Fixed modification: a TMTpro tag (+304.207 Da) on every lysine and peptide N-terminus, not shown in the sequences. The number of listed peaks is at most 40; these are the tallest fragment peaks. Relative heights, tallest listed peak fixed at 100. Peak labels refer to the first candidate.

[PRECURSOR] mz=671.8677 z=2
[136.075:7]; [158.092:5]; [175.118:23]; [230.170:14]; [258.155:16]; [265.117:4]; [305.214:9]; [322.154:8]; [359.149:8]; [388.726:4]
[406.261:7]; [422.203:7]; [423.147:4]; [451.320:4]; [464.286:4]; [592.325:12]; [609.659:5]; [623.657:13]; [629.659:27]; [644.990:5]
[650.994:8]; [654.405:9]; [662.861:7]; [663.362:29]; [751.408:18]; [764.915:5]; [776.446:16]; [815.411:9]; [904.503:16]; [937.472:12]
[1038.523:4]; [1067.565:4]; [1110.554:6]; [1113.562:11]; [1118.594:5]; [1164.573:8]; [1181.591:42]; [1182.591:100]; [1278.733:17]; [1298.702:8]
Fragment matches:
  175.118 y1
  751.408 y6
  937.472 y8
  406.261 b1
  592.325 b3
  663.362 b4
  776.446 b5
  904.503 b6
  1067.565 b7
  158.092 y1-17
  258.155 y2-18
  422.203 y3-17
  662.861 precursor-18^2+
  136.075 immonium Y
  305.214 cleaved tag
Assignment: TGEALQYTR 0.99
PTMs: only the fixed ones
Elemental formula: C52[13C]7H96N14[15N]2O19
Error: -0.4 ppm
Explained intensity: 36%
Cleavages seen: 7 of 8
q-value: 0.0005
Protein: Collagen alpha-1(VI) chain (Col6a1, Q04857)
Species: Mus musculus
Termini: one end was not made by the enzyme

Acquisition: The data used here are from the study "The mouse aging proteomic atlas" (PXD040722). Biological source: Mus musculus. Recorded for this sample: strain: C57BL/6J; genotype: wild type; mixed in run: ages 6, 15, 24 and 30 months. Protein digestion was performed with trypsin. What were the spectra measured on? Orbitrap Fusion Lumos.